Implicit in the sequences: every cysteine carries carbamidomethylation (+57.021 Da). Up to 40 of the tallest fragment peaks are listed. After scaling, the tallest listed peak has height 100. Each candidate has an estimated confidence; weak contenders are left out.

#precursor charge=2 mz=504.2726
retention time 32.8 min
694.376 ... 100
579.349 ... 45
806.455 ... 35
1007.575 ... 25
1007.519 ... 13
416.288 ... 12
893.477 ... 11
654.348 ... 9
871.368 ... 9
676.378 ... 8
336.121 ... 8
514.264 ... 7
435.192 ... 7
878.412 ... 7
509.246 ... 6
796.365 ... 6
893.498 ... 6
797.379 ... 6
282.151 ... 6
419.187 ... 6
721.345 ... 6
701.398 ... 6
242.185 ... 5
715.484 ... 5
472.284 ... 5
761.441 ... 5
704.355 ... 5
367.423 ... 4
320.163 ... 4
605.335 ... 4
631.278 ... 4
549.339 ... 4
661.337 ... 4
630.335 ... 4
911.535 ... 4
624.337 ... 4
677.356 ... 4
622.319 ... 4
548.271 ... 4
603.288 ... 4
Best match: EAIDYGVIK
Confidence: 90%
Chemical formula: C46H74N10O15; Calculated mass: 1006.5335 Da; Mass error: -2.8 ppm; Backbone bonds with an ion: 3 of 8
Assignments: 694.376 = y6, 579.349 = y5, 416.288 = y4, 676.378 = y6-18, 336.121 = int DYG, 242.185 = y2-18, 320.163 = int YGV, 631.278 = b6-18, 677.356 = y6-17

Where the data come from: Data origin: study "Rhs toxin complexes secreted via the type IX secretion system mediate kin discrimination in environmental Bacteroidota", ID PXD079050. Species of origin: Chryseobacterium nematophagum. Sample conditions: material: culture supernatant (secreted proteins); time: overnight culture; extract: TCA precipitation. The digestion used trypsin. Run on timsTOF HT.